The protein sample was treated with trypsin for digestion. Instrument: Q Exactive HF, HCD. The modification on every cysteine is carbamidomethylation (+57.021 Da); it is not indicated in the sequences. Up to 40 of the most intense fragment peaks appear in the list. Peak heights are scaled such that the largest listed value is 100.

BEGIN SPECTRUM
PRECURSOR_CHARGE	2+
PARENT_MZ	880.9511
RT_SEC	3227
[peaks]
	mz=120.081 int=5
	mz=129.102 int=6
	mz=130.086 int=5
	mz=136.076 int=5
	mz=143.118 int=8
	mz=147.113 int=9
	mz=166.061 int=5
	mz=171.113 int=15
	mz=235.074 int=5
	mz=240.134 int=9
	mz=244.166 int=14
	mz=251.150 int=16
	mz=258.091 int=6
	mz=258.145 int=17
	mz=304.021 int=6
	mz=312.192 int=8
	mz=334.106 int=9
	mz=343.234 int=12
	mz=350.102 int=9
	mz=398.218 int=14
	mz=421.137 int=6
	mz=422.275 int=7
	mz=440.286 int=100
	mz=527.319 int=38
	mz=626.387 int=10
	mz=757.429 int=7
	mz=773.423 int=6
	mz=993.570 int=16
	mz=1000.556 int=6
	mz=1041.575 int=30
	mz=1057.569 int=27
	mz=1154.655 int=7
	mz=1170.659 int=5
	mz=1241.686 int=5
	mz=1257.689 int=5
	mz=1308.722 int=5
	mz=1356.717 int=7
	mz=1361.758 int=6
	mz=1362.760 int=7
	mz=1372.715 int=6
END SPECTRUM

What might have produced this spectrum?
VASMDSIGNLM(ox)VSPPVK (strong)

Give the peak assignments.
y1-H2O at 129.10, y1-NH3 at 130.09, a2 at 143.12, y1 at 147.11, b2 at 171.11, b3-H2O at 240.13, b3 at 258.15, SMD internal at 334.11, y3 at 343.23, SMDS internal at 421.14, y4-H2O at 422.28, y4 at 440.29, y5 at 527.32, y6 at 626.39, y7 at 773.42, y10-CH4SO at 993.57, y9 at 1000.56, y10 at 1057.57, y11 at 1170.66, y12 at 1257.69, y13-CH4SO at 1308.72, y13 at 1372.72

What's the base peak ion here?
That peak, m/z 440.286, is y4: the last 4 residues (PPVK), charge 1+.

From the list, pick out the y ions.
y1, y3, y4, y5, y6, y7, y9, y10, y11, y12 and y13.